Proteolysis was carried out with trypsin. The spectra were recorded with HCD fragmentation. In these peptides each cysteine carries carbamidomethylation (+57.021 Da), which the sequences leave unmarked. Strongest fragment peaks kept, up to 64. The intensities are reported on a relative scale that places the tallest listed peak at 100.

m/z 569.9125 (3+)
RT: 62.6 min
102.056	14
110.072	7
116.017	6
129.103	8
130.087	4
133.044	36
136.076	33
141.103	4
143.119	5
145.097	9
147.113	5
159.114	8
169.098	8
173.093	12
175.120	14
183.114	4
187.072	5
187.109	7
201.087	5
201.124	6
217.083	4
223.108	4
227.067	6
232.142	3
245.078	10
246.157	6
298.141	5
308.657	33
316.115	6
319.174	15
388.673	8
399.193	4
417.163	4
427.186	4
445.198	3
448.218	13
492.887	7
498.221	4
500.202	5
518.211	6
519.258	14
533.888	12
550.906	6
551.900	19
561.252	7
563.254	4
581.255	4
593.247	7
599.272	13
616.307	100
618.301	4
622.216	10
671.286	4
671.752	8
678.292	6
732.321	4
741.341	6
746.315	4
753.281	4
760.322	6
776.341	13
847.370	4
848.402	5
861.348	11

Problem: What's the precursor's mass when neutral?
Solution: The m/z less the proton mass (1.00728), all multiplied by 3, is 1706.716 Da.

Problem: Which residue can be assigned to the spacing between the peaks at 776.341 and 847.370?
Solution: The gap is 71.029, which matches alanine (A), residue mass 71.037.

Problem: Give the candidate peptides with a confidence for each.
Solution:
1. TAEDTVEDACPAEGSR, 99%

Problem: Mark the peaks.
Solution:
- 102.06: immonium E
- 133.04: immonium C(cam)
- 141.10: int PA-CO
- 145.10: a(2)
- 169.10: int PA
- 173.09: b(2)
- 175.12: y(1)
- 183.11: int TV-H2O
- 187.07: int DA
- 201.09: int AE
- 201.12: int TV
- 217.08: int DT
- 227.07: int ED-H2O
- 245.08: int ED
- 298.14: int PAE
- 308.66: y(6) 2+
- 316.12: int AED
- 319.17: y(3)
- 388.67: y(7) 2+
- 417.16: b(4)
- 445.20: int EDTV
- 448.22: y(4)
- 500.20: b(5)-H2O
- 518.21: b(5)
- 519.26: y(5)
- 599.27: b(6)-H2O
- 616.31: y(6)
- 746.32: b(7)
- 776.34: y(7)
- 847.37: y(8)
- 861.35: b(8)